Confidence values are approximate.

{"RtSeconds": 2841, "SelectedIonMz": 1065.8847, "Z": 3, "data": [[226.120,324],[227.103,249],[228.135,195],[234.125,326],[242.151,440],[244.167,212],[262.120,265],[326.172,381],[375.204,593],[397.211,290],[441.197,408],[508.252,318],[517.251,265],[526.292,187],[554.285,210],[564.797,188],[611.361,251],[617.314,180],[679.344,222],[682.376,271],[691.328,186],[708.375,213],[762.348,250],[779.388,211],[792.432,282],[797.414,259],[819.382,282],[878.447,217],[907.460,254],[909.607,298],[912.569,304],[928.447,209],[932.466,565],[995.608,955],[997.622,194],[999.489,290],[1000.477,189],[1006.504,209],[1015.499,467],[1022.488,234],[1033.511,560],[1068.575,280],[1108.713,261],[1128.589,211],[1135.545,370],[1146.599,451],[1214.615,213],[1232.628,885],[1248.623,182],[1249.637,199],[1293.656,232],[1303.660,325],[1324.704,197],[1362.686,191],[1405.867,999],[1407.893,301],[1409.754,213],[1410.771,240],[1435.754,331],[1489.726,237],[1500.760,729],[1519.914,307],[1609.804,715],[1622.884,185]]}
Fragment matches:
- 679.344: y6
- 792.432: y7 +L
- 907.460: y8 +D
- 1022.488: y9 +D
- 1232.628: y11 +PL
- 1303.660: y12 +A
- 1489.726: y13 +W
- 226.120: b3 +GPA
- 691.328: b8
- 762.348: b9 +A
- 819.382: b10 +G
- 932.466: b11 +I
- 1033.511: b12 +T
- 517.251: b12^2
- 1146.599: b13 +I
- 1293.656: b14 +F
- 1214.615: y11-H2O
- 1015.499: b12-H2O
- 508.252: b12-H2O^2
- 1128.589: b13-H2O
- 564.797: b13-H2O^2
- 1362.686: b15-H2O
- 228.135: int. GVA
- 242.151: int. AGI
- 326.172: int. PLD
- 397.211: int. APLD
- 441.197: int. PLDD
- 554.285: int. PLDDL
- 682.376: int. PLDDLK
Putative peptide: GPAAAAHDAGITIFSVGVAWAPLDDLKDMASK (high, 99%)
Mods: none | Theoretical neutral mass: 3194.6070 Da | Precursor mass error: +7.9 ppm | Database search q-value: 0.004 | Precursor neutral mass: 3194.632 Da | Residues whose order the peaks leave open: G1-A3, A4-D8, S15-A19, P22-L23, K27-K32

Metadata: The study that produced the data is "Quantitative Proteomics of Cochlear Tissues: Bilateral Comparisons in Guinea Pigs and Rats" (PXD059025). Species listed for the study: Rattus norvegicus and Cavia porcellus. Enzyme used for proteolysis: trypsin. Acquisition: HCD on Q Exactive.